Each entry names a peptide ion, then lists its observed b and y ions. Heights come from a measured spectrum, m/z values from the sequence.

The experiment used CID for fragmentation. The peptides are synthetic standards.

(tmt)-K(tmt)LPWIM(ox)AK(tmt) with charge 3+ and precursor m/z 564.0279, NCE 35
#1 picco 350.760 int. 100.0 (b2++)
#2 picco 447.313 int. 50.0 (y2)
#3 picco 492.326 int. 100.0 (b4++)
#4 picco 548.868 int. 100.0 (b5++)
#5 picco 594.348 int. 50.0 (y3)
#6 picco 622.385 int. 50.0 (b6++)

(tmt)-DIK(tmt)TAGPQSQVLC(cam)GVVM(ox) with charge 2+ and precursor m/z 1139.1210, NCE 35
#1 picco 345.197 int. 2.0 (b1)
#2 picco 458.281 int. 1.0 (b2)
#3 picco 581.242 int. 2.0 (y5)
#4 picco 635.382 int. 2.0 (b8++)
#5 picco 678.898 int. 1.0 (b9++)
#6 picco 694.326 int. 2.0 (y6)
#7 picco 742.927 int. 12.0 (b10++)
#8 picco 792.461 int. 12.0 (b11++)
#9 picco 793.395 int. 14.0 (y7)
#10 picco 815.539 int. 6.0 (b3)
#11 picco 849.004 int. 24.0 (b12++)
#12 picco 916.587 int. 5.0 (b4)
#13 picco 921.453 int. 3.0 (y8)
#14 picco 929.019 int. 22.0 (b13++)
#15 picco 957.530 int. 39.0 (b14++)
#16 picco 987.624 int. 10.0 (b5)
#17 picco 1007.064 int. 100.0 (b15++)
#18 picco 1008.485 int. 26.0 (y9)
#19 picco 1044.645 int. 6.0 (b6)
#20 picco 1056.598 int. 97.0 (b16++)
#21 picco 1233.597 int. 1.0 (y11)
#22 picco 1269.757 int. 4.0 (b8)
#23 picco 1290.618 int. 3.0 (y12)
#24 picco 1356.789 int. 2.0 (b9)
#25 picco 1484.847 int. 4.0 (b10)
#26 picco 1583.916 int. 8.0 (b11)
#27 picco 1697.000 int. 6.0 (b12)
#28 picco 1857.030 int. 1.0 (b13)
#29 picco 1933.045 int. 1.0 (y16)

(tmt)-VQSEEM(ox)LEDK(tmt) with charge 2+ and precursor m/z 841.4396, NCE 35
#1 picco 329.239 int. 16.0 (b1)
#2 picco 376.276 int. 100.0 (y1)
#3 picco 457.297 int. 16.0 (b2)
#4 picco 491.303 int. 23.0 (y2)
#5 picco 544.329 int. 11.0 (b3)
#6 picco 620.345 int. 11.0 (y3)
#7 picco 673.372 int. 22.0 (b4)
#8 picco 677.324 int. 2.0 (y9++)
#9 picco 733.429 int. 10.0 (y4)
#10 picco 802.414 int. 26.0 (b5)
#11 picco 880.465 int. 11.0 (y5)
#12 picco 949.450 int. 8.0 (b6)
#13 picco 1009.507 int. 11.0 (y6)
#14 picco 1062.534 int. 7.0 (b7)
#15 picco 1138.550 int. 4.0 (y7)
#16 picco 1191.576 int. 16.0 (b8)
#17 picco 1225.582 int. 12.0 (y8)
#18 picco 1306.603 int. 68.0 (b9)
#19 picco 1353.641 int. 12.0 (y9)

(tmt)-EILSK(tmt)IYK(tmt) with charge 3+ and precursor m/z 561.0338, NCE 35
#1 picco 270.173 int. 1.0 (y2++)
#2 picco 359.213 int. 37.0 (b1)
#3 picco 376.276 int. 27.0 (y1)
#4 picco 472.297 int. 26.0 (b2)
#5 picco 505.344 int. 17.0 (y4++)
#6 picco 515.339 int. 58.0 (b5++)
#7 picco 539.339 int. 50.0 (y2)
#8 picco 548.860 int. 45.0 (y5++)
#9 picco 571.881 int. 18.0 (b6++)
#10 picco 585.381 int. 18.0 (b3)
#11 picco 605.402 int. 37.0 (y6++)
#12 picco 652.423 int. 29.0 (y3)
#13 picco 653.413 int. 36.0 (b7++)
#14 picco 661.944 int. 100.0 (y7++)
#15 picco 672.413 int. 11.0 (b4)
#16 picco 1096.713 int. 3.0 (y5)
#17 picco 1142.755 int. 1.0 (b6)

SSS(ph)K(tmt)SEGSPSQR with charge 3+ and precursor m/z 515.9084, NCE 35
#1 picco 175.071 int. 10.0 (b2)
#2 picco 244.135 int. 11.0 (y4++)
#3 picco 287.651 int. 3.0 (y5++)
#4 picco 303.178 int. 3.0 (y2)
#5 picco 316.162 int. 1.0 (y6++)
#6 picco 342.070 int. 3.0 (b3)
#7 picco 350.167 int. 9.0 (b4++)
#8 picco 380.683 int. 4.0 (y7++)
#9 picco 390.210 int. 5.0 (y3)
#10 picco 393.683 int. 12.0 (b5++)
#11 picco 424.199 int. 7.0 (y8++)
#12 picco 458.205 int. 53.0 (b6++)
#13 picco 486.715 int. 25.0 (b7++)
#14 picco 487.262 int. 61.0 (y4)
#15 picco 530.232 int. 8.0 (b8++)
#16 picco 574.294 int. 14.0 (y5)
#17 picco 578.758 int. 1.0 (b9++)
#18 picco 602.828 int. 7.0 (y9++)
#19 picco 622.274 int. 7.0 (b10++)
#20 picco 631.316 int. 100.0 (y6)
#21 picco 686.327 int. 19.0 (y10++)
#22 picco 699.328 int. 13.0 (b4)
#23 picco 729.843 int. 3.0 (y11++)
#24 picco 760.358 int. 15.0 (y7)
#25 picco 786.360 int. 1.0 (b5)
#26 picco 847.390 int. 16.0 (y8)
#27 picco 915.402 int. 1.0 (b6)

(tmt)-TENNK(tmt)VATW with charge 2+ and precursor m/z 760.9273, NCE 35
#1 picco 306.145 int. 2.0 (y2)
#2 picco 331.218 int. 5.0 (b1)
#3 picco 460.260 int. 14.0 (b2)
#4 picco 523.306 int. 57.0 (b5++)
#5 picco 572.840 int. 86.0 (b6++)
#6 picco 574.303 int. 7.0 (b3)
#7 picco 608.359 int. 82.0 (b7++)
#8 picco 658.882 int. 100.0 (b8++)
#9 picco 688.346 int. 7.0 (b4)
#10 picco 833.508 int. 5.0 (y5)
#11 picco 947.551 int. 5.0 (y6)
#12 picco 1045.604 int. 4.0 (b5)
#13 picco 1061.594 int. 15.0 (y7)
#14 picco 1144.673 int. 5.0 (b6)
#15 picco 1190.637 int. 7.0 (y8)
#16 picco 1215.710 int. 4.0 (b7)

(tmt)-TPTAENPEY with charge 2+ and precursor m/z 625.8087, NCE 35
#1 picco 331.218 int. 6.0 (b1)
#2 picco 408.177 int. 58.0 (y3)
#3 picco 428.271 int. 1.0 (b2)
#4 picco 522.219 int. 18.0 (y4)
#5 picco 529.318 int. 4.0 (b3)
#6 picco 600.355 int. 5.0 (b4)
#7 picco 651.262 int. 3.0 (y5)
#8 picco 722.299 int. 2.0 (y6)
#9 picco 729.398 int. 25.0 (b5)
#10 picco 843.441 int. 100.0 (b6)
#11 picco 920.400 int. 5.0 (y8)
#12 picco 1069.536 int. 6.0 (b8)

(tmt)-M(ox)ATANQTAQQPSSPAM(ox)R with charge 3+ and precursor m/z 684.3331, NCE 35
#1 picco 381.184 int. 12.0 (y7++)
#2 picco 445.213 int. 3.0 (y8++)
#3 picco 448.243 int. 1.0 (b2)
#4 picco 490.244 int. 21.0 (y4)
#5 picco 509.243 int. 45.0 (y9++)
#6 picco 544.761 int. 3.0 (y10++)
#7 picco 549.290 int. 3.0 (b3)
#8 picco 577.276 int. 9.0 (y5)
#9 picco 595.285 int. 4.0 (y11++)
#10 picco 620.328 int. 6.0 (b4)
#11 picco 664.308 int. 7.0 (y6)
#12 picco 734.370 int. 3.0 (b5)
#13 picco 761.361 int. 100.0 (y7)
#14 picco 862.429 int. 10.0 (b6)
#15 picco 889.420 int. 13.0 (y8)
#16 picco 963.477 int. 8.0 (b7)
#17 picco 1017.478 int. 8.0 (y9)
#18 picco 1034.514 int. 23.0 (b8)
#19 picco 1088.515 int. 2.0 (y10)
#20 picco 1162.572 int. 5.0 (b9)
#21 picco 1290.631 int. 7.0 (b10)

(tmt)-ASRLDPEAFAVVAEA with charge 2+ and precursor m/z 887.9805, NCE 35
#1 picco 301.207 int. 1.0 (b1)
#2 picco 535.296 int. 4.0 (b8++)
#3 picco 544.340 int. 4.0 (b3)
#4 picco 644.348 int. 20.0 (b10++)
#5 picco 657.424 int. 2.0 (b4)
#6 picco 693.883 int. 26.0 (b11++)
#7 picco 694.364 int. 13.0 (y13++)
#8 picco 706.377 int. 2.0 (y7)
#9 picco 737.880 int. 2.0 (y14++)
#10 picco 743.417 int. 28.0 (b12++)
#11 picco 772.451 int. 6.0 (b5)
#12 picco 777.414 int. 2.0 (y8)
#13 picco 778.935 int. 30.0 (b13++)
#14 picco 843.457 int. 100.0 (b14++)
#15 picco 869.504 int. 4.0 (b6)
#16 picco 1069.584 int. 2.0 (b8)
#17 picco 1287.689 int. 3.0 (b10)
#18 picco 1386.758 int. 3.0 (b11)
#19 picco 1387.722 int. 2.0 (y13)
#20 picco 1485.826 int. 2.0 (b12)
#21 picco 1556.863 int. 1.0 (b13)

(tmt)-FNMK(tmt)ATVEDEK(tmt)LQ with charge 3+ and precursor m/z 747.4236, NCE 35
#1 picco 377.239 int. 11.1 (b1)
#2 picco 490.294 int. 35.6 (b4++)
#3 picco 491.282 int. 15.6 (b2)
#4 picco 525.812 int. 44.4 (b5++)
#5 picco 576.336 int. 82.3 (b6++)
#6 picco 595.827 int. 8.9 (y8++)
#7 picco 617.418 int. 46.7 (y3)
#8 picco 622.322 int. 11.1 (b3)
#9 picco 625.870 int. 60.0 (b7++)
#10 picco 690.391 int. 100.0 (b8++)
#11 picco 747.905 int. 2.2 (b9++)
#12 picco 809.974 int. 15.6 (y10++)
#13 picco 812.426 int. 44.4 (b10++)
#14 picco 861.488 int. 31.1 (y5)
#15 picco 875.495 int. 15.6 (y11++)
#16 picco 932.516 int. 40.0 (y12++)
#17 picco 979.580 int. 4.4 (b4)
#18 picco 990.531 int. 40.0 (y6)
#19 picco 991.055 int. 15.6 (b11++)
#20 picco 1047.597 int. 4.4 (b12++)
#21 picco 1050.617 int. 6.7 (b5)
#22 picco 1089.599 int. 20.0 (y7)
#23 picco 1151.665 int. 4.4 (b6)
#24 picco 1190.647 int. 15.6 (y8)
#25 picco 1250.733 int. 4.4 (b7)
#26 picco 1261.684 int. 11.1 (y9)
#27 picco 1494.803 int. 4.4 (b9)
#28 picco 1623.845 int. 2.2 (b10)

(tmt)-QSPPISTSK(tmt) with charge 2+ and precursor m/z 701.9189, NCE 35
#1 picco 358.229 int. 42.0 (b1)
#2 picco 376.276 int. 21.0 (y1)
#3 picco 431.266 int. 4.0 (y6++)
#4 picco 445.261 int. 64.0 (b2)
#5 picco 463.308 int. 9.0 (y2)
#6 picco 479.792 int. 18.0 (y7++)
#7 picco 523.308 int. 3.0 (y8++)
#8 picco 564.355 int. 10.0 (y3)
#9 picco 651.387 int. 27.0 (y4)
#10 picco 752.450 int. 16.0 (b5)
#11 picco 764.472 int. 3.0 (y5)
#12 picco 839.482 int. 6.0 (b6)
#13 picco 861.524 int. 15.0 (y6)
#14 picco 940.530 int. 5.0 (b7)
#15 picco 958.577 int. 100.0 (y7)
#16 picco 1027.562 int. 10.0 (b8)
#17 picco 1045.609 int. 55.0 (y8)